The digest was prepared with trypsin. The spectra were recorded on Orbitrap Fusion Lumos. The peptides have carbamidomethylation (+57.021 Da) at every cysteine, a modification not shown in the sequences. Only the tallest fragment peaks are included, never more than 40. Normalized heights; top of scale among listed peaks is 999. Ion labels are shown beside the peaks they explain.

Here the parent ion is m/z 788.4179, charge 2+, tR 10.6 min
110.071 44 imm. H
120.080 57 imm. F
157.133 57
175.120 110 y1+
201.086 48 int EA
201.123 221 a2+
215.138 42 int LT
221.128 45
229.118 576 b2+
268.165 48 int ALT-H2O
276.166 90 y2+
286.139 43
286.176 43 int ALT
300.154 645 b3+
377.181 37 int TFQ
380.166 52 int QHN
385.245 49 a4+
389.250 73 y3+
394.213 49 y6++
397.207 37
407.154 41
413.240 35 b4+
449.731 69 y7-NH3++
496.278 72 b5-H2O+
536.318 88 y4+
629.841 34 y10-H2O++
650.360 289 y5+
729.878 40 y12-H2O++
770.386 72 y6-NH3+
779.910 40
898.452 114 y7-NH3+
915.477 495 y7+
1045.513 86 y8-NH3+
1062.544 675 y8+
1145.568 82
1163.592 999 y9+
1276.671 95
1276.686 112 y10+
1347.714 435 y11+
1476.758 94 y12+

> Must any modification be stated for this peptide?
No, there is none to report.

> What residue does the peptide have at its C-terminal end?
Arginine, i.e. R.

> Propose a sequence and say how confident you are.
VEALTFQHNFLTR, very high

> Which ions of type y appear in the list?
y1, y2, y3, y4, y5, y6, y7, y8, y9, y10, y11 and y12.

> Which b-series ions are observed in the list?
b2, b3 and b4.

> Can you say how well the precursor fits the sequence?
Theory gives m/z 788.4175; the error is then +0.5 ppm.